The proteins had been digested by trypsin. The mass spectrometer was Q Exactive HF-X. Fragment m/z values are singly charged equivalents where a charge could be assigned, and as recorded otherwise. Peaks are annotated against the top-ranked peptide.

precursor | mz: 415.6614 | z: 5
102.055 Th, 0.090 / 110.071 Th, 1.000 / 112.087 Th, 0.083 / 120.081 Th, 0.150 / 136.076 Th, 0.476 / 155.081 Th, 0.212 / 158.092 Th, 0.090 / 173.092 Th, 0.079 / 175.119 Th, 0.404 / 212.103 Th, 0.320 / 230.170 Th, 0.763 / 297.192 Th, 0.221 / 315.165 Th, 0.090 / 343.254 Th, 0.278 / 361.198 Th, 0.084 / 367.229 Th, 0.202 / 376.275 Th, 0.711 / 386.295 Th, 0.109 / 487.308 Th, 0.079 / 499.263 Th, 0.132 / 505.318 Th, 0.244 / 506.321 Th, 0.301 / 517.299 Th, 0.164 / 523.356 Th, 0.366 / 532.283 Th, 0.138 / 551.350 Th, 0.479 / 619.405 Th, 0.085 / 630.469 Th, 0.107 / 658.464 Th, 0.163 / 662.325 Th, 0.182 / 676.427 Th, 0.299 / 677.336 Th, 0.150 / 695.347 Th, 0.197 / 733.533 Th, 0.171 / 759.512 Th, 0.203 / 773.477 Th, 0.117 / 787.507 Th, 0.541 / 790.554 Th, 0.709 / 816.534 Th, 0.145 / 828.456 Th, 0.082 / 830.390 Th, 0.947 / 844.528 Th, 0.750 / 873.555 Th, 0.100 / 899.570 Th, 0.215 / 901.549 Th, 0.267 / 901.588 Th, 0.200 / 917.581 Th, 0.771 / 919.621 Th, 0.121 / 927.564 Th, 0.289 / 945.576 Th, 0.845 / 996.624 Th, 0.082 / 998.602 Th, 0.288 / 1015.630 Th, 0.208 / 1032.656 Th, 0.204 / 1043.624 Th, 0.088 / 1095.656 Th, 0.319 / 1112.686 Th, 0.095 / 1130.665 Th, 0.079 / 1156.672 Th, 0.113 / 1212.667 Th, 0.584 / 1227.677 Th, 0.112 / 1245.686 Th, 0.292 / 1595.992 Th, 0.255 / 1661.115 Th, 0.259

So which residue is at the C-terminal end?
K, that is, lysine.

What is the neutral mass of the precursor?
Computed: 2073.271 Da. Method: (m/z − 1.00728) × 5.

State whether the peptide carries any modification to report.
Yes, specifically a TMT 6/10/11-plex tag on the N-terminus, a TMT 6/10/11-plex tag on K1, a TMT 6/10/11-plex tag on K10 and a TMT 6/10/11-plex tag on K11.

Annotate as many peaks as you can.
ion	m/z
E immonium	102.055
cleaved tag	230.170
y1	376.275
a2	630.469
b2	658.464
y2	733.533
a3	759.512
b3	787.507
y3	790.554
a4	816.534
b4	844.528
y4-NH3	901.588
a5	917.581
b5-H2O	927.564
b5	945.576
y5-NH3	1015.630
y5	1032.656
y6-NH3	1112.686
b7	1156.672

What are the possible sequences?
  [TMT6plex]-K[TMT6plex]AEGTPNQGK[TMT6plex]K[TMT6plex], probability 0.99

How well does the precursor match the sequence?
The theoretical m/z is 415.6616, which gives an error of -0.6 ppm.

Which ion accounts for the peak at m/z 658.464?
m/z 658.464 is identified as b2, representing the first 2 residues (KA), charge 1+.

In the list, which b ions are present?
b2, b3, b4, b5 and b7.